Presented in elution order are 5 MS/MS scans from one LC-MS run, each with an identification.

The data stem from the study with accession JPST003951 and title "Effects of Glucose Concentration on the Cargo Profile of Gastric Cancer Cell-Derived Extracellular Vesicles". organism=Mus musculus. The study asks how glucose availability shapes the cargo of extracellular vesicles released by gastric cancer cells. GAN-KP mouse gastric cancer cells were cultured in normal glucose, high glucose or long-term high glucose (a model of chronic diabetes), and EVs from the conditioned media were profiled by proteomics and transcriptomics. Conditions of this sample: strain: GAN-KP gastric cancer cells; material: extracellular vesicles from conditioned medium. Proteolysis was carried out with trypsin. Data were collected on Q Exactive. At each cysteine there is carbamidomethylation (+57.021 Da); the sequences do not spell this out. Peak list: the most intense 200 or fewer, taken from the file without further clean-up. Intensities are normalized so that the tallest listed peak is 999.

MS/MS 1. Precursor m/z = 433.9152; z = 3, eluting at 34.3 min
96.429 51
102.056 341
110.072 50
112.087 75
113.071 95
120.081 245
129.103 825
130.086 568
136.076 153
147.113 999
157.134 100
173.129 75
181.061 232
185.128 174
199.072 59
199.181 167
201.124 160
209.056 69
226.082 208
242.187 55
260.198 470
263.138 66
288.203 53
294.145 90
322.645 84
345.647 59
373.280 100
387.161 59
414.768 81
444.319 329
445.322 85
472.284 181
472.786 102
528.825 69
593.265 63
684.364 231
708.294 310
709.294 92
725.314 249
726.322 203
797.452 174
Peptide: ENLDRDIALLK
P(correct): 0.99
Explained intensity: 61%
Precursor neutral mass: 1298.724 Da
Residues whose order the peaks leave open: E1-N2, R5-I7
Peak identities:
y(1): 147.113
y(2): 260.198
y(3): 373.280
y(4): 444.319
y(7)++: 414.768
y(8)++: 472.284
y(9)++: 528.825
y(1)-H2O: 129.103
y(1)-NH3: 130.086
y(2)-H2O: 242.187
b(2)-H2O: 226.082
a(1): 102.056
internal-IA-CO: 157.134
internal-IA: 185.128
internal-DRD: 387.161
Imm-R-NH3: 112.087
y(4) iso1: 445.322
y(8)++ iso1: 472.786

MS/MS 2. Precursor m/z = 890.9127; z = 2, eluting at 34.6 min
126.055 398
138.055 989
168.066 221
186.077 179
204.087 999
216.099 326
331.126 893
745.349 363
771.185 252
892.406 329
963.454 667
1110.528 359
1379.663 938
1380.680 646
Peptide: SQDAPATFAFSPEEQR
P(correct): 0.90
Explained intensity: 47%
Protein: Cell surface hyaluronidase (Cemip2, Q5FWI3)
Precursor neutral mass: 1779.811 Da
Residues whose order the peaks leave open: S1-Q2, P5-T7, A9-F10, S11-R16
Peak identities:
y(6): 745.349
y(8): 963.454
y(9): 1110.528
y(12): 1379.663
b(2): 216.099
b(3): 331.126

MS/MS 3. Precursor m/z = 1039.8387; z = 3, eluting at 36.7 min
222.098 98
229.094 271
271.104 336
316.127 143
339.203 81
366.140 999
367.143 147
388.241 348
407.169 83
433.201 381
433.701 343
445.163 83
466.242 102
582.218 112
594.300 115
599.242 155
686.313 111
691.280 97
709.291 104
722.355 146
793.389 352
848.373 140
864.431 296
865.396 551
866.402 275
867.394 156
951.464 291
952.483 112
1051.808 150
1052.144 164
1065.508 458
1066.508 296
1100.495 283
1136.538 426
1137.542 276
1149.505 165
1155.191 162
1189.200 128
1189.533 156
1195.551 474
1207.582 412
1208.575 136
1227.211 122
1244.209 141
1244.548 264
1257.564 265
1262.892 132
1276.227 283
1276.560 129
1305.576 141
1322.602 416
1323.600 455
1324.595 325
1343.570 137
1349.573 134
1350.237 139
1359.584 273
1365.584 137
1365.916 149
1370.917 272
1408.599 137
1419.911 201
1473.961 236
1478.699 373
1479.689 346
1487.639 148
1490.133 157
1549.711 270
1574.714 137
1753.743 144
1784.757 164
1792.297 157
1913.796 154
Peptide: QSGQTDPLQKEEVQAGVDAANSAAQQYQR
P(correct): 0.90
Explained intensity: 34%
Precursor neutral mass: 3116.494 Da
Residues whose order the peaks leave open: Q1-A15, G16-V17, Y27-R29
Peak identities:
y(3): 466.242
y(4): 594.300
y(5): 722.355
y(6): 793.389
y(7): 864.431
y(8): 951.464
y(9): 1065.508
y(10): 1136.538
y(11): 1207.582
y(12): 1322.602
y(14): 1478.699
y(12)-NH3: 1305.576
b(6)-H2O: 599.242
b(11)-NH3: 1195.551
b(12)-H2O: 1323.600
internal-PLQ: 339.203
y(9) iso1: 1066.508
y(10) iso1: 1137.542
y(11) iso1: 1208.575
b(12)-H2O iso1: 1324.595

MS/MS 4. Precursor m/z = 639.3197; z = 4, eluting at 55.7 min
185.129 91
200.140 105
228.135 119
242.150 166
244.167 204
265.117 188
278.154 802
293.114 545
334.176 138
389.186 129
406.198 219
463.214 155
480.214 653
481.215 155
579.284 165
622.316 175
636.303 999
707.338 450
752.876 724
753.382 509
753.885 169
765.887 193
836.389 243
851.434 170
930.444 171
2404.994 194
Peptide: AVYELLKDRWDDLTEAGVSDMK
P(correct): 0.90
Explained intensity: 82%
Protein: Podocalyxin (Podxl, Q9R0M4)
Precursor neutral mass: 2553.250 Da
Residues whose order the peaks leave open: A1-Y3, L5-D12, L13-T14, S19-D20, M21-K22
Peak identities:
y(2): 278.154
y(4): 480.214
y(5): 579.284
y(6): 636.303
y(7): 707.338
y(8): 836.389
b(3): 334.176
b(4): 463.214
b(12)++: 752.876
b(14)-NH3++: 851.434
internal-AGV: 228.135
internal-YE-CO: 265.117
internal-YE: 293.114
internal-YEL: 406.198
y(4) iso1: 481.215
b(12)++ iso1: 753.382
b(12)++ iso2: 753.885

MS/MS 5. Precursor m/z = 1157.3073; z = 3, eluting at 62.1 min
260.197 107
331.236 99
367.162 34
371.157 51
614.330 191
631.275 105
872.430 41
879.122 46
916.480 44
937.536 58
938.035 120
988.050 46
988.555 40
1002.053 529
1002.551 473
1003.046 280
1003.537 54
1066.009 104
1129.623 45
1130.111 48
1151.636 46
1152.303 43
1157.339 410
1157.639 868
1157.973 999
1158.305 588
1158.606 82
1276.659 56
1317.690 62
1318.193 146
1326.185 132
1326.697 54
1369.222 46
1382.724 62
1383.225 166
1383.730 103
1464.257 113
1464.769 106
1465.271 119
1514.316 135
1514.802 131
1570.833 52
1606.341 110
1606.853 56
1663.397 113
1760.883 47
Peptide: EVVPRPRPGVTEATITGLEPGTEYTIYVIALK
P(correct): 0.90
Explained intensity: 40%
Protein: Fibronectin (Fn1, P11276)
Precursor neutral mass: 3468.900 Da
Residues whose order the peaks leave open: E1-L18, P20-T22, E23-T25, V28-I29, L31-K32
Peak identities:
y(2): 260.197
y(3): 331.236
b(18)++: 937.536
b(19)++: 1002.053
b(22)++: 1129.623
b(25)++: 1326.185
b(26)++: 1382.724
b(27)++: 1464.257
y(28)-H2O++: 1514.316
b(25)-NH3++: 1317.690
precursor-NH3+++: 1151.636
b(18)++ iso1: 938.035
b(19)++ iso1: 1002.551
b(19)++ iso2: 1003.046
b(25)-NH3++ iso1: 1318.193
b(25)++ iso1: 1326.697
b(26)++ iso1: 1383.225
b(26)++ iso2: 1383.730
b(27)++ iso1: 1464.769
b(27)++ iso2: 1465.271